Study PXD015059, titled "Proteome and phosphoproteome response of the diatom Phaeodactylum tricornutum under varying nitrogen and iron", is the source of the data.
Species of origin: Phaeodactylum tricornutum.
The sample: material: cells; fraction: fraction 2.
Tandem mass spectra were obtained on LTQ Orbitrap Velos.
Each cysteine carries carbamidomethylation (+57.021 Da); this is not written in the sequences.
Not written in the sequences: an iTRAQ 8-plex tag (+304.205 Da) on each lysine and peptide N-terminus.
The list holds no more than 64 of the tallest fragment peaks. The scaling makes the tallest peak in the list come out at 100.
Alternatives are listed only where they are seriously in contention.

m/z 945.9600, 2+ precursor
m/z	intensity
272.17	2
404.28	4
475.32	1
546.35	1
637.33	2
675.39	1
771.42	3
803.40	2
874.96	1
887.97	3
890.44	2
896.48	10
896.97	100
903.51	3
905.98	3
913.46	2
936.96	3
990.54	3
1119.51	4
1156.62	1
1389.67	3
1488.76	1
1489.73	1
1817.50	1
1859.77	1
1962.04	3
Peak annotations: y2 272.17; y5 637.33; b1 404.28; b2 475.32; b3 546.35; b4 675.39; b6 903.51; b7 990.54; y7-H3PO4 803.40; y8-H3PO4 890.44; y13-H3PO4 1389.67; b9-H3PO4 1156.62; p-H3PO4^2 896.97; p-H2O^2 936.96
Peptide call: VAAEEVSPS(ph)YTTPR [likely]; VAAEEVS(ph)PSYTTPR [unlikely]; VAAEEVSPSYTT(ph)PR [unlikely]
Neutral mass: 1889.905 Da